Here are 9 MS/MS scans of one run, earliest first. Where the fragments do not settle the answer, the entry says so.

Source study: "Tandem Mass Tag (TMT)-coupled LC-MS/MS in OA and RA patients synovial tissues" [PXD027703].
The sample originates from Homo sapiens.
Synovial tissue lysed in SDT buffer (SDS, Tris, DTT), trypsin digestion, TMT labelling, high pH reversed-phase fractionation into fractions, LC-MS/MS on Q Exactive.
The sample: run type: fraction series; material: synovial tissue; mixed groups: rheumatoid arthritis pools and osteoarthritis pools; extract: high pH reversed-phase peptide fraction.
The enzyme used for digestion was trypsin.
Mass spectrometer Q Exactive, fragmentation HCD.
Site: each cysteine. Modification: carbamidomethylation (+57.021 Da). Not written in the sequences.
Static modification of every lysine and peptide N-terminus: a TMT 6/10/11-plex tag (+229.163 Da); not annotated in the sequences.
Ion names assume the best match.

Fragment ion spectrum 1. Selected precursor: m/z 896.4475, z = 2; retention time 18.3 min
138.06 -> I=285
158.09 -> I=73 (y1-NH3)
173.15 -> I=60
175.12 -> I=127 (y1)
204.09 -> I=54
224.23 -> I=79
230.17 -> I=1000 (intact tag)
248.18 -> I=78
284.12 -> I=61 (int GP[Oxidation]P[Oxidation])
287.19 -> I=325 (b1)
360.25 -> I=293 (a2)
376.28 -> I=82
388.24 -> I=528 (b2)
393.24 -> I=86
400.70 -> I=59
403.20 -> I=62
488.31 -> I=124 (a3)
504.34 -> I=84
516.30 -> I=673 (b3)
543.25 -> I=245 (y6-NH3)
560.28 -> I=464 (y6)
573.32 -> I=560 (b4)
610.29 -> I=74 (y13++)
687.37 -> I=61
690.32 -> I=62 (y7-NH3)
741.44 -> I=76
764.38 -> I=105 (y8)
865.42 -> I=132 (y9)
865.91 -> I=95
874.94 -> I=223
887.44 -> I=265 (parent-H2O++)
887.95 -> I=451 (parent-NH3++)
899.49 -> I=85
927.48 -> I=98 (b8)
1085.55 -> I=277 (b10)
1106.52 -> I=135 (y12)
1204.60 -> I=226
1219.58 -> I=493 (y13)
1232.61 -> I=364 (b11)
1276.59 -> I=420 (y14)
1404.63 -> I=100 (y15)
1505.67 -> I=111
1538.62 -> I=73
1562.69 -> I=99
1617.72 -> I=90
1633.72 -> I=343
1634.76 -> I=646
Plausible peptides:
1) GTQGP[Oxidation]P[Oxidation]GATGFP[Oxidation]GSAGR (prob. 75%)
2) another sequence or form (prob. 25%)

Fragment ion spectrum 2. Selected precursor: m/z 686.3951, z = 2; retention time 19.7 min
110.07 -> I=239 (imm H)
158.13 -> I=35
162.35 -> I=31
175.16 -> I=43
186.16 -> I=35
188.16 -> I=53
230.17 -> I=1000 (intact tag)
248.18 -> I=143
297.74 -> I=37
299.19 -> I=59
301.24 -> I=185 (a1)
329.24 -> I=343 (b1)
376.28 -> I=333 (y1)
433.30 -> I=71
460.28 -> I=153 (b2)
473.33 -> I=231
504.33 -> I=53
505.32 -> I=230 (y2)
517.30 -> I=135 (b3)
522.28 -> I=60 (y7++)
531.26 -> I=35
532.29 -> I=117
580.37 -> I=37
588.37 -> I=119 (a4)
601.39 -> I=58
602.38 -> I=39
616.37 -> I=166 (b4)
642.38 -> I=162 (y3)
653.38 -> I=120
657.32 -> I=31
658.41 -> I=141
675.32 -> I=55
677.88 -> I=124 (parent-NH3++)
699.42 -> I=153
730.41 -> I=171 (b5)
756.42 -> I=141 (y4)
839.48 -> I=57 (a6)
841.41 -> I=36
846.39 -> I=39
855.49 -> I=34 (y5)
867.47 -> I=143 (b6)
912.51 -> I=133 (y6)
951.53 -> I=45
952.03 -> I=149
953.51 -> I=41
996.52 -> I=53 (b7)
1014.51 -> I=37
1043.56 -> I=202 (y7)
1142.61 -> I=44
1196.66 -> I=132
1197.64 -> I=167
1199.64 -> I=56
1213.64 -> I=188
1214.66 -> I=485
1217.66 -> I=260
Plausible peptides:
1) VMGVNHEK (prob. 99%)
Calculated monoisotopic mass: 1370.7746 Da
Intensity explained: 56%
Bond coverage: 7 of 7
Protein's organism: Homo sapiens
Order taken from the database: none

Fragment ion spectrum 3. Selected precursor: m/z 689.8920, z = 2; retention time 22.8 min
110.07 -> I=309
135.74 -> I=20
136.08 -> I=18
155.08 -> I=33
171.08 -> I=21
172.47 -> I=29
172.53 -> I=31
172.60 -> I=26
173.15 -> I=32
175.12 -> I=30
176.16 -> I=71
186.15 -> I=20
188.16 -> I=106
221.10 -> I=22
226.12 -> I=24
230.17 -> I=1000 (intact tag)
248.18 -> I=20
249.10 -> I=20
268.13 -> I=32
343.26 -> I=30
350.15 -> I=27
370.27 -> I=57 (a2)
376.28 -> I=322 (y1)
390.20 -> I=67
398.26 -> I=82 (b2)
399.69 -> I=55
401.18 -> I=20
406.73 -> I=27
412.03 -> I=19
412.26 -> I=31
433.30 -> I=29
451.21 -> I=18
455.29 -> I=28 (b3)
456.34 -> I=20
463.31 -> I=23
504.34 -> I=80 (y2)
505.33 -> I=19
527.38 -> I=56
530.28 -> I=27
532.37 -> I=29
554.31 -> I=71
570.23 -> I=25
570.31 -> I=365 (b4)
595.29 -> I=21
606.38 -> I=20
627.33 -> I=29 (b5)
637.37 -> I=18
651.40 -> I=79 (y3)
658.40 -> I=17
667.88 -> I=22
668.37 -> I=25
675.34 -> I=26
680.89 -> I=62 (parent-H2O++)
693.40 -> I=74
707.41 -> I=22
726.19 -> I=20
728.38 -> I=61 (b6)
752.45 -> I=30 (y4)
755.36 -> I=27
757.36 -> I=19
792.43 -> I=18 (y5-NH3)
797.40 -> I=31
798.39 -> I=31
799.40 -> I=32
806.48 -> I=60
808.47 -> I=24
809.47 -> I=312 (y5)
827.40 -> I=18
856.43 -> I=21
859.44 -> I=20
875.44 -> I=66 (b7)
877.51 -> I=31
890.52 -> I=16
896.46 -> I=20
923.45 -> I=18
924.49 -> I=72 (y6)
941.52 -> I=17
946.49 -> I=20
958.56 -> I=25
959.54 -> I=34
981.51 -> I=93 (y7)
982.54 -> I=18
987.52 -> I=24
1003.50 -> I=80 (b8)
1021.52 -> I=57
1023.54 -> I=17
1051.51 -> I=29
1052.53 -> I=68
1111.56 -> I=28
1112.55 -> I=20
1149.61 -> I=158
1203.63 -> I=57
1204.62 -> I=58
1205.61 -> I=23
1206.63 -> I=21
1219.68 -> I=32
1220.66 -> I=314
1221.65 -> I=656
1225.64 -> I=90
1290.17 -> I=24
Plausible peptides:
1) PAGDGTFQK (prob. 99%)
Calculated monoisotopic mass: 1377.7658 Da
Intensity explained: 42%
Bond coverage: 7 of 8
Order taken from the database: P1-A2

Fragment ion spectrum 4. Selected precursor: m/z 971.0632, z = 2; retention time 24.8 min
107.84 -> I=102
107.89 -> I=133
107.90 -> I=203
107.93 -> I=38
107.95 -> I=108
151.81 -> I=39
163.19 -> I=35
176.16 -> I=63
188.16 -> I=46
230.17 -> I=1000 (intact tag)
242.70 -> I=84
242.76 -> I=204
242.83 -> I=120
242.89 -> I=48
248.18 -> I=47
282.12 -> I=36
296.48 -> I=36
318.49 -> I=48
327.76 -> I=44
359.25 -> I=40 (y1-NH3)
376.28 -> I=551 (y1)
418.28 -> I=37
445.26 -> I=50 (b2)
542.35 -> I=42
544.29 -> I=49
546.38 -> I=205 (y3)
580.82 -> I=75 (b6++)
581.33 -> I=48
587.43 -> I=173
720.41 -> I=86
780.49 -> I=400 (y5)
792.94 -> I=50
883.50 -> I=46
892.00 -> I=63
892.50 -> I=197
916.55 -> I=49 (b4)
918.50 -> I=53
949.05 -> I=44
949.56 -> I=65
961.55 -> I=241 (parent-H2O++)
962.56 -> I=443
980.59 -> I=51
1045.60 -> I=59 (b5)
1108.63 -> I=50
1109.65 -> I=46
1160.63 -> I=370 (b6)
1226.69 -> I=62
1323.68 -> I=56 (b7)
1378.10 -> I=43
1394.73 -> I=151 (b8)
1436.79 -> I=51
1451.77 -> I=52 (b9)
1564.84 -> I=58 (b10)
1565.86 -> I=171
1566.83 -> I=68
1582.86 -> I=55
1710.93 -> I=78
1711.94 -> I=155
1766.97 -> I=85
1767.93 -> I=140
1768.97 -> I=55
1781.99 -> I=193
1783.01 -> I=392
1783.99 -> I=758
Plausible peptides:
1) SQNKEDYAGLK picked at isotope +1 (prob. 99%)
Calculated monoisotopic mass: 1939.0983 Da
Intensity explained: 39%
Bond coverage: 8 of 10
Protein's organism: Homo sapiens
Order taken from the database: S1-Q2, N3-K4

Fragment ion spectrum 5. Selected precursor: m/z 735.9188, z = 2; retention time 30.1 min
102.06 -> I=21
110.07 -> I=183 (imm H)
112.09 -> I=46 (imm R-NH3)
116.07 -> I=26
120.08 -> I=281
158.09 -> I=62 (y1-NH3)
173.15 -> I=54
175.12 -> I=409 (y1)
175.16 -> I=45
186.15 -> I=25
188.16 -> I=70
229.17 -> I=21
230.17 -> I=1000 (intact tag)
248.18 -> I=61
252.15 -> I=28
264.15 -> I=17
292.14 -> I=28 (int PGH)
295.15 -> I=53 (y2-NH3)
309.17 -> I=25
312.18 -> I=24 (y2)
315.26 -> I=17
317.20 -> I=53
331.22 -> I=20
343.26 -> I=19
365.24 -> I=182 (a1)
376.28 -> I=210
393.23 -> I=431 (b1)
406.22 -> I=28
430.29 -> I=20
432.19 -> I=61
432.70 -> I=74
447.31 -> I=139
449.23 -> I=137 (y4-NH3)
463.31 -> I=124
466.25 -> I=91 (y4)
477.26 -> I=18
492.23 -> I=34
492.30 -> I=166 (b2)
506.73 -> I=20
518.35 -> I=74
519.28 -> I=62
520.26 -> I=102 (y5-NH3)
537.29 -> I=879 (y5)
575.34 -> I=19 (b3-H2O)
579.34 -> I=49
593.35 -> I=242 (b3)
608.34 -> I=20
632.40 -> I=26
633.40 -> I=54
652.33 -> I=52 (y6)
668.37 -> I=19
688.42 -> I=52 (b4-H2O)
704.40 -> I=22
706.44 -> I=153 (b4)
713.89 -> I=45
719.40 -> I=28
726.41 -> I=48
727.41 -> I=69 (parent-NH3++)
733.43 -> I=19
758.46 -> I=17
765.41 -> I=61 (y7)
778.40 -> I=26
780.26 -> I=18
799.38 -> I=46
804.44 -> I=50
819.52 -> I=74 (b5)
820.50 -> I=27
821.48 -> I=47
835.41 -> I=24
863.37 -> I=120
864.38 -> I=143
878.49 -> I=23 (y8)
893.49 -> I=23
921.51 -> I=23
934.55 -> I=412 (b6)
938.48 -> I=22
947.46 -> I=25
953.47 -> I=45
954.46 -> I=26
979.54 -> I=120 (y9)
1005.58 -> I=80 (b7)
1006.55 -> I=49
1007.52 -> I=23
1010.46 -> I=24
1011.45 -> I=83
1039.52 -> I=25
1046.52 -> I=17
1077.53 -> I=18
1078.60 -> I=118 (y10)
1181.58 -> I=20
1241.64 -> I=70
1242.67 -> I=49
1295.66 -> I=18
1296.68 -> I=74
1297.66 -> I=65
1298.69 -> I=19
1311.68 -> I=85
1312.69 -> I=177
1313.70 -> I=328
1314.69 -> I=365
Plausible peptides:
1) YVTIIDAPGHR (prob. 99%)
Calculated monoisotopic mass: 1469.8194 Da
Intensity explained: 56%
Bond coverage: 9 of 10
Order taken from the database: P8-G9

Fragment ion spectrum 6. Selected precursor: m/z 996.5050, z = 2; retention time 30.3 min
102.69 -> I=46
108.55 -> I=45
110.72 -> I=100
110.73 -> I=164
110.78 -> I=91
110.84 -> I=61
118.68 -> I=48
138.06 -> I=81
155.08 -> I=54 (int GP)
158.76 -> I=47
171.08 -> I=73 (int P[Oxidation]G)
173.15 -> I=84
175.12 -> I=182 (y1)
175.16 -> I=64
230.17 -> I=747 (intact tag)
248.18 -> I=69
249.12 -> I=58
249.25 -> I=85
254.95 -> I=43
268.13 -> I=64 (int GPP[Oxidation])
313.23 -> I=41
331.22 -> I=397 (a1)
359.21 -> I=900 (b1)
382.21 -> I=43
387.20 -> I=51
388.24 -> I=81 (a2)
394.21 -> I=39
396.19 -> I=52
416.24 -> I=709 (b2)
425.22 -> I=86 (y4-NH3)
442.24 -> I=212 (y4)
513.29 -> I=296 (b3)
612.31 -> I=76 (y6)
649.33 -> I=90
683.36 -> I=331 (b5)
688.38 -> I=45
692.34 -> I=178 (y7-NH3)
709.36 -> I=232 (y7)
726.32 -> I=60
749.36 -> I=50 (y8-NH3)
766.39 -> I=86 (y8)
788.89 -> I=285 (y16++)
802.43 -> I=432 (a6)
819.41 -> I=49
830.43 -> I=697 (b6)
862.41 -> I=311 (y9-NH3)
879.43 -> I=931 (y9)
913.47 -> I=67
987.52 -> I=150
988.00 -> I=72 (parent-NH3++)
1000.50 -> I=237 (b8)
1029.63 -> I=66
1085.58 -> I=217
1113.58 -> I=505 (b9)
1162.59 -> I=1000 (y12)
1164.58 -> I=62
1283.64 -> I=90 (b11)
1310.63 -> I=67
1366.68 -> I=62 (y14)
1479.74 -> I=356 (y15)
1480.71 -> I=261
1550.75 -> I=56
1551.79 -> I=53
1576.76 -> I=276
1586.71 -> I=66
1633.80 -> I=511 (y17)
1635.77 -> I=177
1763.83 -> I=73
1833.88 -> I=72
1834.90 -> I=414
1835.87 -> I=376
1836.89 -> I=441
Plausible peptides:
1) EGPP[Oxidation]GFP[Oxidation]GLP[Oxidation]GPP[Oxidation]GPP[Oxidation]GR (prob. 70%)
2) another sequence or form (prob. 30%)

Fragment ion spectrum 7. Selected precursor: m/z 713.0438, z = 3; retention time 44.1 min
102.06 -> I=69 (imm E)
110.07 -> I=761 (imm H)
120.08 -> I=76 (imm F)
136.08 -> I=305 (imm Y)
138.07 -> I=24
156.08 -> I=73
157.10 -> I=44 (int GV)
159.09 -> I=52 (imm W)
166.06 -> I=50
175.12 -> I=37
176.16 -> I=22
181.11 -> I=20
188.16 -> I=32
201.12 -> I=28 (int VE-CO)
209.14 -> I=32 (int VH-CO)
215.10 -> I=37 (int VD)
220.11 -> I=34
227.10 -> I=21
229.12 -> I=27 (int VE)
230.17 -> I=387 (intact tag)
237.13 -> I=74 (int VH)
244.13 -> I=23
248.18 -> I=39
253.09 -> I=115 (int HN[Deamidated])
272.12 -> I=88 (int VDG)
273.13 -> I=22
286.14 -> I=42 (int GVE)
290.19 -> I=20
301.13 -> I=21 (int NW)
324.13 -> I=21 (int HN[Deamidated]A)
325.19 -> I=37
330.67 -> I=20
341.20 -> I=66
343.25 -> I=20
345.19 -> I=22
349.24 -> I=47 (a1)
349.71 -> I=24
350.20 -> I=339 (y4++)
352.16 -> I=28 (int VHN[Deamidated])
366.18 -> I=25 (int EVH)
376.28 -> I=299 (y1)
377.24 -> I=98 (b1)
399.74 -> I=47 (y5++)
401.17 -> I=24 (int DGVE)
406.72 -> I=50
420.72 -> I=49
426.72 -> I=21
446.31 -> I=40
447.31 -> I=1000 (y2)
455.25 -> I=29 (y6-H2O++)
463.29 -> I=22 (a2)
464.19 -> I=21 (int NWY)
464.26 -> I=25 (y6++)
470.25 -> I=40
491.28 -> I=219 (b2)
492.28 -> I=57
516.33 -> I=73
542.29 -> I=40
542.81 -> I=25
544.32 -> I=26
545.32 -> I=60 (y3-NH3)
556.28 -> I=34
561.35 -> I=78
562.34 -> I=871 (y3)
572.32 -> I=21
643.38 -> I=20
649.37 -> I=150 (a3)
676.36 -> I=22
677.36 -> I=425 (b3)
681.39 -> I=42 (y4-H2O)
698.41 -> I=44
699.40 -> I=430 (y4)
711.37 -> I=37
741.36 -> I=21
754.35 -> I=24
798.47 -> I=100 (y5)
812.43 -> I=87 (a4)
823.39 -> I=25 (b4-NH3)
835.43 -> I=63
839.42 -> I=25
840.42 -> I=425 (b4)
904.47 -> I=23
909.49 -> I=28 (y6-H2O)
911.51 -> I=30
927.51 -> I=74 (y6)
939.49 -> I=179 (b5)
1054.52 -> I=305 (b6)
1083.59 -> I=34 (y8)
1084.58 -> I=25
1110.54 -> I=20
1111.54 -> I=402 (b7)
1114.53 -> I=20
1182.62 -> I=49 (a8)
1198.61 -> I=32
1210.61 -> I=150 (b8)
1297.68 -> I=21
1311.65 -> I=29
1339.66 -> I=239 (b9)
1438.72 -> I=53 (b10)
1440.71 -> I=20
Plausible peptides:
1) FNWYVDGVEVHN[Deamidated]AK (prob. 99%)
Calculated monoisotopic mass: 2136.1046 Da
Intensity explained: 84%
Bond coverage: 13 of 13
Order taken from the database: none

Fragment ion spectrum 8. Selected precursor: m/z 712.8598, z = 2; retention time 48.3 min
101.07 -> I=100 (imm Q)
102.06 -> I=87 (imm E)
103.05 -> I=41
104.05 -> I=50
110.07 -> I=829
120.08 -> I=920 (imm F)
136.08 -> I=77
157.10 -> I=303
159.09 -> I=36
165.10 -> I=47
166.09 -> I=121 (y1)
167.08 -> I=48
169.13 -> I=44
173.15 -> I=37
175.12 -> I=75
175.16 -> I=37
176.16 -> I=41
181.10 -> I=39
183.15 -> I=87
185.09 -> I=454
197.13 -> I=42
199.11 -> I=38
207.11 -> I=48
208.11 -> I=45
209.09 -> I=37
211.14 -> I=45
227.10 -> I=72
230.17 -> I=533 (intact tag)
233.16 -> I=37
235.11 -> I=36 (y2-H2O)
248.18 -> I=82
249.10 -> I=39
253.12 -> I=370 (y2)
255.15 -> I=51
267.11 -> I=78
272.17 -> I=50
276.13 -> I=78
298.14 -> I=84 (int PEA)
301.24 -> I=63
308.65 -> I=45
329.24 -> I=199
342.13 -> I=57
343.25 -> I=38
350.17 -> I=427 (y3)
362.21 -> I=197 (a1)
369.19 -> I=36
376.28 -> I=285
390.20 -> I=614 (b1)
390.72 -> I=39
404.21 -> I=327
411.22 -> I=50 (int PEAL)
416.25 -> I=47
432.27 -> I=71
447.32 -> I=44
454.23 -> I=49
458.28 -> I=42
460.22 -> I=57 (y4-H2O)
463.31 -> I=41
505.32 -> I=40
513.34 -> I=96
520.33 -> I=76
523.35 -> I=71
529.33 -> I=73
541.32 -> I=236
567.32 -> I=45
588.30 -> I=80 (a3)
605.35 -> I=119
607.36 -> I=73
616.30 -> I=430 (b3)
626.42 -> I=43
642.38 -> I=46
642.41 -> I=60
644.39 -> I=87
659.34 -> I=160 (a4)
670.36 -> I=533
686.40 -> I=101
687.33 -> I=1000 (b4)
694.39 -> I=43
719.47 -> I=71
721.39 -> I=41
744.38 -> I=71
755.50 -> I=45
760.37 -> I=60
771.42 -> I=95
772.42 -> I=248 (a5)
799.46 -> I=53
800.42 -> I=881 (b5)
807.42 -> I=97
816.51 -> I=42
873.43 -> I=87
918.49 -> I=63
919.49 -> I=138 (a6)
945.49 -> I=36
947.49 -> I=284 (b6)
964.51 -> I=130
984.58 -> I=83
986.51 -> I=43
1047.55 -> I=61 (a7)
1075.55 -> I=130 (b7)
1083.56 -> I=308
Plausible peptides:
1) CPEALFQPSF (prob. 55%)
2) CPEAIFQPSF (prob. 45%)
The I/L forms fit the peaks equally well.

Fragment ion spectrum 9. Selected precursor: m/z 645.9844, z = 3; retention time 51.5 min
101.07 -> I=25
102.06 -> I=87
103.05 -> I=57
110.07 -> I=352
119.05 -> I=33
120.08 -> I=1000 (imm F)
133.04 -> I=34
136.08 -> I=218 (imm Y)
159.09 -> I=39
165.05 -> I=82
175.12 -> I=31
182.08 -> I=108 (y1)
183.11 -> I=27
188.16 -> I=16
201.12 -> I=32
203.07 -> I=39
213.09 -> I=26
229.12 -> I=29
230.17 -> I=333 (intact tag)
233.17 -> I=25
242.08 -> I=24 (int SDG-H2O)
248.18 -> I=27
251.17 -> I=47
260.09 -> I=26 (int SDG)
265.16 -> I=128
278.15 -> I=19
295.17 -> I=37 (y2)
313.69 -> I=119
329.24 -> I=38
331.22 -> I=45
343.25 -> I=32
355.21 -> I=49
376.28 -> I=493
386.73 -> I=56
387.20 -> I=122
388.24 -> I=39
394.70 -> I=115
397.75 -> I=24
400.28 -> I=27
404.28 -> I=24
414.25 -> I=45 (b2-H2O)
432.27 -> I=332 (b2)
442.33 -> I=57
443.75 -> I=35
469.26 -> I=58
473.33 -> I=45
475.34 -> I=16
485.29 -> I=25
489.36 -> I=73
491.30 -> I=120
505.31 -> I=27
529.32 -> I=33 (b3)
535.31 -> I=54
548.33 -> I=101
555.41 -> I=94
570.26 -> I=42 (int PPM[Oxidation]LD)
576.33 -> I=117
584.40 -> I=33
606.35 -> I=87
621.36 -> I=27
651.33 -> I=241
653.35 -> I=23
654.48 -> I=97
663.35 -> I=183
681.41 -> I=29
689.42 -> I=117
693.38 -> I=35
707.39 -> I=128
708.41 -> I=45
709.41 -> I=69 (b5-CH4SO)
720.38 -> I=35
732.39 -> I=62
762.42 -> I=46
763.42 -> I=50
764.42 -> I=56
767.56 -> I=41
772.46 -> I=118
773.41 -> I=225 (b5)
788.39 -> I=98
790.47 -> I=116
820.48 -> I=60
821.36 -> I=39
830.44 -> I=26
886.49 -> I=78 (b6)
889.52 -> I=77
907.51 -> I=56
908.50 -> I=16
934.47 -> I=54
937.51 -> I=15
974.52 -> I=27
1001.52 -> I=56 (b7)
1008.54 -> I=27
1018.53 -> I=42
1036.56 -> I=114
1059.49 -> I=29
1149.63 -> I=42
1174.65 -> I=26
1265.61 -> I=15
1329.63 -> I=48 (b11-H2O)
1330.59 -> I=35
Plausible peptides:
1) TTPPM[Oxidation]LDSDGSFFLY (prob. 85%)
2) another sequence or form (prob. 15%)
Calculated monoisotopic mass: 1934.9175 Da
Intensity explained: 33%
Bond coverage: 7 of 14
Order taken from the database: T1-T2, P4-M5, S8-F13